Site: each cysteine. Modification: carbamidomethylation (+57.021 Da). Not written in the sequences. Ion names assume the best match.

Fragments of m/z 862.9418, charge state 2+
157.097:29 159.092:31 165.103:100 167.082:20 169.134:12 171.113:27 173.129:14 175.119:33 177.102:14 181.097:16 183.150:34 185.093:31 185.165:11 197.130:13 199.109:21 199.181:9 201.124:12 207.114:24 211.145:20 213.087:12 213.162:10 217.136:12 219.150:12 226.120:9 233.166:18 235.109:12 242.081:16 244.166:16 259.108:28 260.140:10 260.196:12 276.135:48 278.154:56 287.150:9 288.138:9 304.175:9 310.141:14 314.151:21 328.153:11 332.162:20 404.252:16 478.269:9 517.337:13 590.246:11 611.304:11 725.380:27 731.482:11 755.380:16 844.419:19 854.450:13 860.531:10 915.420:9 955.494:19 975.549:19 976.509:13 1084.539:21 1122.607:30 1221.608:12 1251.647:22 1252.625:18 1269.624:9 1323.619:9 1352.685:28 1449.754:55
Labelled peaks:
260.20: y2 +IK
404.25: y4 +GS
517.34: y5 +L
1122.61: y10
1251.65: y11 +E
1449.75: y13 +PT
725.38: y13²⁺
276.14: b2 +FQ
259.11: b2-NH3
310.14: int PTE-H2O
328.15: int PTE
590.25: int PTEFD
Proposed sequence: FQPTEFDETLLGSIK
Confidence: 99%
Modifications: none | Backbone bonds with an ion: 6 of 14 | Measured neutral mass: 1723.869 Da | Order not shown by the fragments: F1-Q2, P3-T4, F6-L10, G12-S13, I14-K15

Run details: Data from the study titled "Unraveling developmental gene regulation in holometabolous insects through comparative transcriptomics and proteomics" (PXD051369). The sample was taken from Bombyx mori. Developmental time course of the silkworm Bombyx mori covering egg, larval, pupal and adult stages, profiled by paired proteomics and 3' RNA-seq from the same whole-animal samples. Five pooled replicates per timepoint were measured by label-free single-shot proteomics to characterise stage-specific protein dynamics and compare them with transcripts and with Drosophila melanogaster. Conditions of this sample: material: whole animal; time: pupa, day 3 post-pupation; stage: pupa. The digest was prepared with trypsin. These are HCD spectra acquired on Orbitrap Exploris 480.